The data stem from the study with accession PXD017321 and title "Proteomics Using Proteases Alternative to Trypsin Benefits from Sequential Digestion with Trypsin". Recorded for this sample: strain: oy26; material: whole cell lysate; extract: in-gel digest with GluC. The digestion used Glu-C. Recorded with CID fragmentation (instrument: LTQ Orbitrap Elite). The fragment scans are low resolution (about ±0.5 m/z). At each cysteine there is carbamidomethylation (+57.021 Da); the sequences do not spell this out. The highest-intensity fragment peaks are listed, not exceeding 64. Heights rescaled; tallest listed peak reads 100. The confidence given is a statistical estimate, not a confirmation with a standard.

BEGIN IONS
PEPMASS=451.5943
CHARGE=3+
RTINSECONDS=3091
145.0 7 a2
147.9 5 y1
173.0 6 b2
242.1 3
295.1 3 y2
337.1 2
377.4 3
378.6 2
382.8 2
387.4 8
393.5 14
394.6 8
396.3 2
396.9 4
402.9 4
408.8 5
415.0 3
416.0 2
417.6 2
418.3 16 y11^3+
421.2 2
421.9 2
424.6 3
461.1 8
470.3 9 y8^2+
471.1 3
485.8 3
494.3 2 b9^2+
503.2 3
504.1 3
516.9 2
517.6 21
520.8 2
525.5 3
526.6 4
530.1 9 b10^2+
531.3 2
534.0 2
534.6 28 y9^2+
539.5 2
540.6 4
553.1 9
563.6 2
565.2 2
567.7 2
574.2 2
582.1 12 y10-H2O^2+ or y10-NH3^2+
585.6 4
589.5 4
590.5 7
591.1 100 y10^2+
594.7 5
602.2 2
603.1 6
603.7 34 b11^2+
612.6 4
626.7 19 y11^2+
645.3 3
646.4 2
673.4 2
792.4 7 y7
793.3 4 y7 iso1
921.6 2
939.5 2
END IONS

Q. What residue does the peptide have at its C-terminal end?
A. E = glutamate.

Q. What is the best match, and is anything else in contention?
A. TALKFARKAAFE
ID confidence: 99%

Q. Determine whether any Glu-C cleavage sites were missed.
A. None were missed.